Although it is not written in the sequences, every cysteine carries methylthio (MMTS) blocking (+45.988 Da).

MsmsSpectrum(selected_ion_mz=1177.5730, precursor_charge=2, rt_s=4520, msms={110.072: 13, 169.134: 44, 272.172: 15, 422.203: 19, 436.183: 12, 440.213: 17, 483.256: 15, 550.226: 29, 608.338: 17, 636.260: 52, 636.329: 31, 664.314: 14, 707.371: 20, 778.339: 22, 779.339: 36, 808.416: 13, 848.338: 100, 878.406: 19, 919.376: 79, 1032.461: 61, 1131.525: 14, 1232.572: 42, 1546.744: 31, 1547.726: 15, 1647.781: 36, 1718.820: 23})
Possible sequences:
1. (-17.03)-QIASGPVATGGSITVLAPDSCQPR	probable
Formula: C99H164N28O34S2 | Theoretical neutral mass: 2353.1406 Da | Error: -3.9 ppm | Bond coverage: 11 of 23
Matched peaks: 272.172 = y2, 636.260 = y5, 848.338 = y7, 919.376 = y8, 1032.461 = y9, 1131.525 = y10, 1232.572 = y11, 1546.744 = y15, 1647.781 = y16, 1718.820 = y17, 440.213 = b5, 636.329 = b7, 707.371 = b8, 808.416 = b9, 422.203 = b5-H2O, 608.338 = a7, 483.256 = internal PVATGG

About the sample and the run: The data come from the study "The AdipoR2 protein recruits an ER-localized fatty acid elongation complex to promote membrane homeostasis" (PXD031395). Organisms in this study: Caenorhabditis elegans and Homo sapiens. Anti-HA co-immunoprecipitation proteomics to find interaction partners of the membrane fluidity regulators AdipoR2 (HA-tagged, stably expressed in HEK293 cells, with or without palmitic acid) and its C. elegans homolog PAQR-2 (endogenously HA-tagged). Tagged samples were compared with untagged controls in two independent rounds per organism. Recorded for this sample: material: whole worms; extract: anti-HA immunoprecipitate; method: Q Exactive HF, HCD. Enzyme: trypsin. The peptide ions were fragmented by HCD.